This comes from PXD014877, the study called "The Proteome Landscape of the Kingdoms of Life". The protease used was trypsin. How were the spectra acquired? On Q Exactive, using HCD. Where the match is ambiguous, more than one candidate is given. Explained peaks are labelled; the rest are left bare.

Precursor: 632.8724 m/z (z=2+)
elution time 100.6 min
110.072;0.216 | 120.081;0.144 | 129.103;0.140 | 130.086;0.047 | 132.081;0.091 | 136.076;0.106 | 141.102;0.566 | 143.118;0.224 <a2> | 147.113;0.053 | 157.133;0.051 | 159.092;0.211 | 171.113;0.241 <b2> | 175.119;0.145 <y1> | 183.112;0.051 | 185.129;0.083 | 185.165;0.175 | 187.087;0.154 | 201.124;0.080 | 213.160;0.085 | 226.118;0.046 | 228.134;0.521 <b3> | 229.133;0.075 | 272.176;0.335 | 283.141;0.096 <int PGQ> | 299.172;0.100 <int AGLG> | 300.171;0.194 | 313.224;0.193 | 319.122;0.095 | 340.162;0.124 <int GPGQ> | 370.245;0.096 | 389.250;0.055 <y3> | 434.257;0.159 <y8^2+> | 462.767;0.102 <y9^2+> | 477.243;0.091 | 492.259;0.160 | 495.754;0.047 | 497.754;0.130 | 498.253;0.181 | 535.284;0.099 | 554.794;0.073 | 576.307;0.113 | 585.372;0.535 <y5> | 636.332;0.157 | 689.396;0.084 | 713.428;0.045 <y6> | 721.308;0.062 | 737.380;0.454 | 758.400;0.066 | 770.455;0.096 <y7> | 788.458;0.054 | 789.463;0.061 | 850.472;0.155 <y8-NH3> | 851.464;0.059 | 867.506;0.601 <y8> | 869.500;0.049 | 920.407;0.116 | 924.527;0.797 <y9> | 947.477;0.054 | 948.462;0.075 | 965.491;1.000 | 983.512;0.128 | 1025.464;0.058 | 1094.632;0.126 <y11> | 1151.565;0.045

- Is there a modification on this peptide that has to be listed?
  No modifications to list.

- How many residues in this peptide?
  Peptide length = 13 residues.

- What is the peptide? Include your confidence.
  - VAGLGPGQPVTLR, probability 0.99
Probable second peptide in the scan: LWDLTTGTTTR (2+, m/z 632.83): b2 300.171, y5 535.284, y6 636.332, y7 737.380, y9 965.491, y10 1151.565